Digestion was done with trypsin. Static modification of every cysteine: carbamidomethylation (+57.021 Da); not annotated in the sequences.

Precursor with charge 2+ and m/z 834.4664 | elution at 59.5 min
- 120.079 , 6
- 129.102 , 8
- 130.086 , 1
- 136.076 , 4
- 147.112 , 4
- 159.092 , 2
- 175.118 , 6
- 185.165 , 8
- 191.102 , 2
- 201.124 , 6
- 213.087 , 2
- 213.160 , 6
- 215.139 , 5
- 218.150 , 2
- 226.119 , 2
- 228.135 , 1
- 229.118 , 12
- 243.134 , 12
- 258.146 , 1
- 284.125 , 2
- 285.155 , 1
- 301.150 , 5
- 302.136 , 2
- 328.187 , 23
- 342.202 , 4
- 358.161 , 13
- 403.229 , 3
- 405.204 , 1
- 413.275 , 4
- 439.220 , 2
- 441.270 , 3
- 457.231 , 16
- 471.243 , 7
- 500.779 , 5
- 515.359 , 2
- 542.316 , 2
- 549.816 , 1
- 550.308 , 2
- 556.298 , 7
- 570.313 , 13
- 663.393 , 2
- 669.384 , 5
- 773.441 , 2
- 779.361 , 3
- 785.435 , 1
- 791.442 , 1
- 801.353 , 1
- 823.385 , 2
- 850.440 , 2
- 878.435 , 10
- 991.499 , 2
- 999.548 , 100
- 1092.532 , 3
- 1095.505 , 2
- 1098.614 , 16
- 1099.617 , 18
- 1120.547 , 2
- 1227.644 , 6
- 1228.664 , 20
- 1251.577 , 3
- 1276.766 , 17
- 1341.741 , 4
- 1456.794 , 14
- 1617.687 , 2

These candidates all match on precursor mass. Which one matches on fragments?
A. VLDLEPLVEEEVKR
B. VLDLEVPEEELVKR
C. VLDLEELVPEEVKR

Answer: B
Ion matches (b and y): 8 for A, 12 for B and 8 for C.

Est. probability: 99%
Fragment assignments:
175.118 → y1
185.165 → a2
201.124 → internal-LD-CO
213.160 → b2
215.139 → internal-LE-CO
229.118 → internal-LD
243.134 → internal-LE
328.187 → b3
342.202 → internal-LDL
358.161 → internal-DLE
413.275 → a4
441.270 → b4
457.231 → internal-DLEV
471.243 → internal-LDLE
515.359 → y4
542.316 → a5
549.816 → y9++
570.313 → b5
669.384 → b6
773.441 → y6
999.548 → y8
1098.614 → y9
1099.617 → y9 isotope
1227.644 → y10